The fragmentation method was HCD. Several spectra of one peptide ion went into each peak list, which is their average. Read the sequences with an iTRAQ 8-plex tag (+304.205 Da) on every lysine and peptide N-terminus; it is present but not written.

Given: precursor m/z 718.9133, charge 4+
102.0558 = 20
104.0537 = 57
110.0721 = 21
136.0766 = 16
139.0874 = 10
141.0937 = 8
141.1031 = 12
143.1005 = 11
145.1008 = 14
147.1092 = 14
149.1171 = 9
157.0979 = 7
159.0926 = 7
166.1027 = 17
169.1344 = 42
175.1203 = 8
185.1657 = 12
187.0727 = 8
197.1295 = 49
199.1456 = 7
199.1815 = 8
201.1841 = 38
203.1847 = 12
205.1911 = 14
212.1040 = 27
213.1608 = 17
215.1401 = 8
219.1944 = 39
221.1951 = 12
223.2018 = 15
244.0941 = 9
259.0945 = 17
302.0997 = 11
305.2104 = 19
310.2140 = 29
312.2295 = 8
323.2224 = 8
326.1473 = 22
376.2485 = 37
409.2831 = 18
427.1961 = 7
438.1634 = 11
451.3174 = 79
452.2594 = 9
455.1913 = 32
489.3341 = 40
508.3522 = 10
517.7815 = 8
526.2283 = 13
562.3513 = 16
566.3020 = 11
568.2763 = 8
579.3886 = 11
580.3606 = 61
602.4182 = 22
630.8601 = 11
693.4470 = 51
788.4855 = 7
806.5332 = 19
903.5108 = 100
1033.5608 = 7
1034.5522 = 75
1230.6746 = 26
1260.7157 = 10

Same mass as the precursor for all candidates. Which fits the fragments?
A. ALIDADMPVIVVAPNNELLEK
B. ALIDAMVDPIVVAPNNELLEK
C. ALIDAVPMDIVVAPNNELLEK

A, which is ALIDADMPVIVVAPNNELLEK.

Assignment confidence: 99%
Ion assignments:
mz,ion
102.0558,Imm-E
104.0537,Imm-M
169.1344,int. PV-CO
185.1657,int. VI-CO
187.0727,int. DA
197.1295,int. PV
199.1456,int. VV
212.1040,int. PN
213.1608,int. VI
244.0941,int. NE
302.0997,int. DAD
305.2104,intact tag
310.2140,int. PVI
312.2295,int. VIV
326.1473,int. PNN
376.2485,b1
409.2831,int. PVIV
451.3174,y1
455.1913,int. PNNE
489.3341,b2
508.3522,int. PVIVV
562.3513,y2-H2O
568.2763,int. PNNEL
579.3886,int. PVIVVA
580.3606,y2
602.4182,b3
630.8601,y8^2+
693.4470,y3
788.4855,b5
806.5332,y4
903.5108,b6
1034.5522,b7
1230.6746,b9
1260.7157,y8